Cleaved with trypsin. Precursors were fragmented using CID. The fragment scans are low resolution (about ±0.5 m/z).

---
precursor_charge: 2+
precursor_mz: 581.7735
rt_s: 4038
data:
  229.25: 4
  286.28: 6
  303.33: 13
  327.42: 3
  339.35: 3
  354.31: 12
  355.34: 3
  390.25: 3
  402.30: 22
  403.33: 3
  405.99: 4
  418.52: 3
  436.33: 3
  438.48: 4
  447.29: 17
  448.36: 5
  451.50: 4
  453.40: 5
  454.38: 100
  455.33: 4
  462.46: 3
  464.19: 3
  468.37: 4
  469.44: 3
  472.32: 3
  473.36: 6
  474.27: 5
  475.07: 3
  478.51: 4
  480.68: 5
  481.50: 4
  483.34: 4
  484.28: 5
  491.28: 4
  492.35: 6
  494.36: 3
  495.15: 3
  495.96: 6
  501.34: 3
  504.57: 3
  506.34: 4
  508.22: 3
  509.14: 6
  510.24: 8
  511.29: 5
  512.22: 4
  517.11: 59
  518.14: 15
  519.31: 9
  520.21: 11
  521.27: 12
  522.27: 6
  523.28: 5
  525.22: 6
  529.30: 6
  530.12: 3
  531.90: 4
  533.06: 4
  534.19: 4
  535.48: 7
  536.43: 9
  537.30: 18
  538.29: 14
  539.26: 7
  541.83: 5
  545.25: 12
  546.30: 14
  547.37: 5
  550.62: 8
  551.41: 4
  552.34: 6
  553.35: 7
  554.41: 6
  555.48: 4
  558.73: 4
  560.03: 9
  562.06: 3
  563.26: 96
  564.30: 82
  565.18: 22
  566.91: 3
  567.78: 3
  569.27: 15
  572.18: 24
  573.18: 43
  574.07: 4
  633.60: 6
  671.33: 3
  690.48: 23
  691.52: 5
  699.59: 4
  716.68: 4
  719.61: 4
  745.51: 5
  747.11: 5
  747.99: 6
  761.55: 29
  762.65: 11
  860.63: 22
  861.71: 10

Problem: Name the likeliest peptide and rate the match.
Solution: C(pam)QVAGWGSQR
Est. probability: 85%
Alternatives: anything else (prob. 15%)

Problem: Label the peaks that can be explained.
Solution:
ion	m/z
prec-H2O(2+)	573.18
y7	761.55
y6	690.48
b3	402.30
y8	860.63
y4	447.29
y2 or b2	303.33
y7 M+1	762.65
y8 M+1	861.71
b4	473.36
y6 M+1	691.52
y4 M+1	448.36
b3 M+1	403.33

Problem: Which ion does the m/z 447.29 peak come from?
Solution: m/z: 447.29 | Ion: y4 | Description: the last 4 residues (GSQR), charge 1+

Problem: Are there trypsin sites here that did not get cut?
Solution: No, none.

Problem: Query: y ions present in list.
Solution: y4, y6, y7 and y8.